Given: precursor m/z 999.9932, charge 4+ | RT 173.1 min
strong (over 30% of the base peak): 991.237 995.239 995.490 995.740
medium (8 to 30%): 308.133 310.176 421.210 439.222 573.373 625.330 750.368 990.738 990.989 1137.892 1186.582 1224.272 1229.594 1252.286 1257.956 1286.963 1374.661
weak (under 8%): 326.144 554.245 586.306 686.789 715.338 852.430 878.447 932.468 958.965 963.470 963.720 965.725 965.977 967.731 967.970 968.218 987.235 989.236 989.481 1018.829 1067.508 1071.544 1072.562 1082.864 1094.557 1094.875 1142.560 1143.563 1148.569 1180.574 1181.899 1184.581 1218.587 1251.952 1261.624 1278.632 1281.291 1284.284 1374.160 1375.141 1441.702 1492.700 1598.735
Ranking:
1) HSTIFENLANKADRDQYELLC[Carbamidomethyl]LDNTRKPVDEYK at M+1, 70%
2) HSTIFENLANKADRDQ[Deamidated]YELLC[Carbamidomethyl]LDNTRKPVDEYK, 15%
3) something else, 15%
Protein match: Serotransferrin (TF, P02787)
Taxon: Homo sapiens
Neutral mass: 3995.944 Da (M+1 peak)
Ion assignments for the first candidate: b3-H2O 308.133, y2 310.176, b3 326.144, y3-H2O 421.210, b4 439.222, y4 554.245, b5 586.306, y10++ 625.330, b6 715.338, y6 750.368, y20+++ 852.430, y7 878.447, y15++ 932.468, parent-H2O++++ 995.239, parent-NH3++++ 995.490, parent-NH3++++ isotope 995.740, y25+++ 1018.829, b27+++ 1082.864, y27+++ 1094.557, y18++ 1142.560, b30+++ 1186.582, y30+++ 1224.272, b31+++ 1229.594, y31+++ 1257.956, y32+++ 1286.963, b23++ 1374.160, b23++ isotope 1374.661, b13 1441.702

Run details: Species of origin: Homo sapiens. Experimental condition: material: high-grade serous ovarian tumour tissue; clinical group: high-grade serous ovarian cancer. Enzyme: trypsin. Peptide fragmentation: HCD.